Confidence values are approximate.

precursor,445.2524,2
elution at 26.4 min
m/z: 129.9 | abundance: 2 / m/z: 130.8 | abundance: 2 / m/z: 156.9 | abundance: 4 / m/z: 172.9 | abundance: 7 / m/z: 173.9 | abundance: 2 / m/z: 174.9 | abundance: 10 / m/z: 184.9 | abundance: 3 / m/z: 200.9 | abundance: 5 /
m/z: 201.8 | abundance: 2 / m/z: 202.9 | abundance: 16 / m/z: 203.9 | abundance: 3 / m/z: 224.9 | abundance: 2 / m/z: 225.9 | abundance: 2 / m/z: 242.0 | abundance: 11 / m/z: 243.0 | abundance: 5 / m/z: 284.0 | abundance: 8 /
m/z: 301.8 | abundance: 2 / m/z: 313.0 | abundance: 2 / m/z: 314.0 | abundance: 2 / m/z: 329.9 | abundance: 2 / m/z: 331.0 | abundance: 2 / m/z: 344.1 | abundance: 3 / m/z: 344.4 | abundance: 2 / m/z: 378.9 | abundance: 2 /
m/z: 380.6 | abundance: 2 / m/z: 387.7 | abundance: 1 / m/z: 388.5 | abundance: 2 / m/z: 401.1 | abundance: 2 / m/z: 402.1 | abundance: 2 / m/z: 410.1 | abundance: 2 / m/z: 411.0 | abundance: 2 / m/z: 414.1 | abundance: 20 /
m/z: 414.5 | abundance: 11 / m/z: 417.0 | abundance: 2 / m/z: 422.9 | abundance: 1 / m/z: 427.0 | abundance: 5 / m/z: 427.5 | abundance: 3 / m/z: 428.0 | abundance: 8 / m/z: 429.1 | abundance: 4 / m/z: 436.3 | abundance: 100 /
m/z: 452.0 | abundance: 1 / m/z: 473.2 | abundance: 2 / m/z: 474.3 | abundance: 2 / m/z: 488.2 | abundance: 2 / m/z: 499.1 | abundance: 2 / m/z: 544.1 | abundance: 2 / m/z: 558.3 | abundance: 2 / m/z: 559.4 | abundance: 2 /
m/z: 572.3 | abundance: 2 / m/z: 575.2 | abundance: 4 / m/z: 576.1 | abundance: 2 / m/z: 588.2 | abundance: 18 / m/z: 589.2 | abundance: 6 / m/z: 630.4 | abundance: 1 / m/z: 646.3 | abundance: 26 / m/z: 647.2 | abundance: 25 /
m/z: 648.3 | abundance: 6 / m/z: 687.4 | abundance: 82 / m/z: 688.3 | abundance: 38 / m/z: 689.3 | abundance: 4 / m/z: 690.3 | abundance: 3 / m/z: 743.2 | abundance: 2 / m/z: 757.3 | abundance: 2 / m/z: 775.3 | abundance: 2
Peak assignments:
- 174.9: a2+
- 184.9: b2-H2O+
- 202.9: b2+
- 242.0: y2-H2O+
- 284.0: b3-H2O+
- 417.0: b4+
- 436.3: prec-H2O++
- 473.2: y5+
- 588.2: y6+
- 589.2: y6+ 13C
- 687.4: y7+
- 688.3: y7+ 13C
- 743.2: b8+
Proposed sequence: TTVDAAALK (prob. 99%)
Modified residues: none
Calculated monoisotopic mass: 888.4916 Da
Precursor mass error: -1.6 ppm
Share of listed intensity explained: 59%
Backbone bonds with an ion: 4 of 8
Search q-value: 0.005
Observed mass: 888.490 Da

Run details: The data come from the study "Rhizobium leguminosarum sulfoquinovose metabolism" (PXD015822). The sample was sourced from Rhizobium cf. leguminosarum. Sample conditions: material: whole cell lysate; treatment: sulfoquinovose. The digest was prepared with trypsin. Recorded with CID fragmentation (instrument: LTQ Orbitrap Elite). Fragments were measured at unit resolution, so match them within 0.5 m/z.